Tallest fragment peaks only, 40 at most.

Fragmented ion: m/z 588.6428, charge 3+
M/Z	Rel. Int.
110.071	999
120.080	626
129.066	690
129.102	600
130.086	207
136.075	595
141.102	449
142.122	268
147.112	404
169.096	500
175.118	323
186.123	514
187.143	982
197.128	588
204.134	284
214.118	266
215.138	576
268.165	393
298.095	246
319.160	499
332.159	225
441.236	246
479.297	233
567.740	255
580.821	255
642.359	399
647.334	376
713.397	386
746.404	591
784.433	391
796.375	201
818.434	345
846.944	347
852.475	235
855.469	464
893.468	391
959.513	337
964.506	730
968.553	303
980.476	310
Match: AGGSLC[+57.0215]HILAAAYK[+57.0215]FK [0.70]
Observed mass: 1762.907 Da
Peak labels: [(147.112, "y1"), (479.297, "y3"), (642.359, "y4"), (713.397, "y5"), (784.433, "y6"), (855.469, "y7"), (968.553, "y8"), (746.404, "y12++"), (818.434, "y14++"), (846.944, "y15++"), (129.066, "b2"), (796.375, "b8"), (129.102, "y1-H2O"), (130.086, "y1-NH3"), (214.118, "internal AAA"), (298.095, "internal C[+57.0215]H"), (110.071, "Imm-H"), (120.080, "Imm-F"), (136.075, "Imm-Y")]

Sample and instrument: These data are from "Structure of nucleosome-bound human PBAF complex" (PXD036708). The sample analysed here came from Homo sapiens. Sample details: strain: Expi293F; material: purified recombinant PBAF complex bound to acetylated nucleosome; treatment: DSS cross-linking with ADP-BeF3. Cleaved with trypsin. Instrument used: Q Exactive. Fragmentation used: HCD.